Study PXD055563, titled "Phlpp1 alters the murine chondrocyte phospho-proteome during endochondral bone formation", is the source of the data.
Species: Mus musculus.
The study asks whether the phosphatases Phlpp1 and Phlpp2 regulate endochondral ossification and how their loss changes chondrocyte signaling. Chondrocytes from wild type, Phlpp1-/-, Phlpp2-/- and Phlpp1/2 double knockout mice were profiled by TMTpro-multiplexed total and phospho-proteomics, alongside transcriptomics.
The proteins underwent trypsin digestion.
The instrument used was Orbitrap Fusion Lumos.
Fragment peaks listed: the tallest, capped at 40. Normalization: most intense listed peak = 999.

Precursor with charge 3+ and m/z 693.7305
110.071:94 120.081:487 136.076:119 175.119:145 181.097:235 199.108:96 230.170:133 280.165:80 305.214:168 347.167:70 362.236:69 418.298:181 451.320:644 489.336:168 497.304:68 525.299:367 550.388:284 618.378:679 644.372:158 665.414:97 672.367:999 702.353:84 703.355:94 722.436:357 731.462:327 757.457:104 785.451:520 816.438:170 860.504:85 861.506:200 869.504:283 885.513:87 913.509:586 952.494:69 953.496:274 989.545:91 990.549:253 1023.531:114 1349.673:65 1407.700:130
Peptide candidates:
1) [TMTpro]-GYFIQPTVFGDVK[TMTpro]	0.99
Calculated mass: 2078.1698 Da
Explained intensity: 62%
Bond coverage: 10 of 12
From protein: Aldehyde dehydrogenase, mitochondrial (Aldh2, P47738)
Species: Mus musculus
Measured neutral mass: 2078.170 Da
What each peak is:
imm F 120.08
imm Y 136.08
internal-PT-H2O 181.10
internal-PT 199.11
whole tag 305.21
b1 362.24
y1 451.32
a2 497.30
b2 525.30
y2 550.39
a3 644.37
y3 665.41
b3 672.37
y4 722.44
a4 757.46
b4 785.45
y5 869.50
a5 885.51
b5 913.51